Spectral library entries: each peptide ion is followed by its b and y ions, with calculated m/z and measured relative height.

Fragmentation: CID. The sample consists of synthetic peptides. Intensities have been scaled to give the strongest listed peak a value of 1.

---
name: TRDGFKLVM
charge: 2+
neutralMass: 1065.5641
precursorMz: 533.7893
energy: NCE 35
masses: [459.26, 705.37, 409.73, 818.45, 249.13, 577.27, 373.18, 258.16, 353.19, 490.31, 694.40, 917.52, 362.21, 430.20, 809.42]
heights: [1.00, 0.25, 0.21, 0.20, 0.11, 0.11, 0.04, 0.03, 0.02, 0.02, 0.02, 0.02, 0.01, 0.01, 0.01]
annotation: ["b8++", "b6+", "b7++", "b7+", "y2+", "b5+", "b3+", "b2+", "b6++", "y4+", "y6+", "b8+", "y3+", "b4+", "y7+"]

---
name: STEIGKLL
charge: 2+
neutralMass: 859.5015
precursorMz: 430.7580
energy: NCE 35
masses: [672.43, 543.39, 729.41, 318.13, 189.09, 245.19, 616.33, 336.72, 387.24, 132.10, 373.28, 488.24, 365.21, 215.65, 272.20]
heights: [1.00, 0.67, 0.51, 0.43, 0.42, 0.31, 0.16, 0.15, 0.11, 0.10, 0.06, 0.05, 0.04, 0.02, 0.01]
annotation: ["y6+", "y5+", "b7+", "b3+", "b2+", "y2+", "b6+", "y6++", "y7++", "y1+", "y3+", "b5+", "b7++", "y4++", "y5++"]

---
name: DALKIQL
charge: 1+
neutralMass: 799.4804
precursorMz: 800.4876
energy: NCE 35
masses: [541.33, 669.39, 428.25, 501.34, 300.16, 685.46, 614.42, 373.24]
heights: [1.00, 0.50, 0.33, 0.17, 0.13, 0.13, 0.12, 0.03]
annotation: ["b5+", "b6+", "b4+", "y4+", "b3+", "y6+", "y5+", "y3+"]

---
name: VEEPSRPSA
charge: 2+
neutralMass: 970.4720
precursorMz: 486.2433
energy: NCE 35
masses: [614.33, 743.37, 229.12, 358.16, 274.14, 698.35, 372.19, 441.72, 436.71, 307.67, 430.24, 517.27, 259.14, 872.41]
heights: [1.00, 0.69, 0.56, 0.47, 0.18, 0.13, 0.11, 0.08, 0.06, 0.04, 0.03, 0.03, 0.02, 0.01]
annotation: ["y6+", "y7+", "b2+", "b3+", "y3+", "b6+", "y7++", "b8++", "y8++", "y6++", "y4+", "y5+", "y5++", "y8+"]